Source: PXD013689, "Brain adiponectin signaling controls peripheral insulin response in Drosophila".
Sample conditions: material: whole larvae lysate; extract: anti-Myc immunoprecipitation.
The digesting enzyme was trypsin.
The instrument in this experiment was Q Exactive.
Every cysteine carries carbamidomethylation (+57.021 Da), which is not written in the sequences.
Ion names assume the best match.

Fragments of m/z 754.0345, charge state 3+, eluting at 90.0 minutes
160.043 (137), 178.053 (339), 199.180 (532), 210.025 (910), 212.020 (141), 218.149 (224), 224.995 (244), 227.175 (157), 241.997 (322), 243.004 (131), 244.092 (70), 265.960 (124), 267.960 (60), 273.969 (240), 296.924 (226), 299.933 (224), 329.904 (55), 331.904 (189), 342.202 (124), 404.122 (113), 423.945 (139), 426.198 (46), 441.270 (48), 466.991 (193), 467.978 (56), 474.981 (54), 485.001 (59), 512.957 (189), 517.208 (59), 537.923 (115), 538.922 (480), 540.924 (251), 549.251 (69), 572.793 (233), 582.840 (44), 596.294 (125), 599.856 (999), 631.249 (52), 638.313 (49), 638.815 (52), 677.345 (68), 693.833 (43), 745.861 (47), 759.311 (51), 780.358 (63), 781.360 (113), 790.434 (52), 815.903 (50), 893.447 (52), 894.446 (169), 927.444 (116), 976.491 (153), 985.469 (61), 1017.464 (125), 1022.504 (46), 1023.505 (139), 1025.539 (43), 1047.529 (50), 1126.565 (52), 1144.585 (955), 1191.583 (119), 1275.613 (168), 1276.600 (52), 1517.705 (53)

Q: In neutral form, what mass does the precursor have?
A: That works out to 2259.082 Da: (m/z − 1.00728) × 3.

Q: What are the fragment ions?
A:
218.149 y2 +AK
549.251 y5 +TDD
677.345 y6 +K
790.434 y7 +I
976.491 y9 +GE
1047.529 y10 +A
1144.585 y11 +P
572.793 y11²⁺
1275.613 y12 +M
638.313 y12²⁺
1517.705 y14 +NQ
815.903 y15²⁺ +L
1017.464 y18²⁺ +DQC
227.175 b2 +II
342.202 b3 +D
985.469 b8
1126.565 y11-H2O
693.833 y13-NH3²⁺
199.180 a2
404.122 int. DQC
517.208 int. IDQC
638.815 y12²⁺ 13C

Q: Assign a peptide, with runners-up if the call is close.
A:
* IIDQCLNQMPAGEIKTDDAK, high, 99%

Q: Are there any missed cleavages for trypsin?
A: 1 found, after K15.

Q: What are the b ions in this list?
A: b2, b3 and b8.

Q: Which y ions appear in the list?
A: y2, y5, y6, y7, y9, y10, y11, y12, y14, y15 and y18.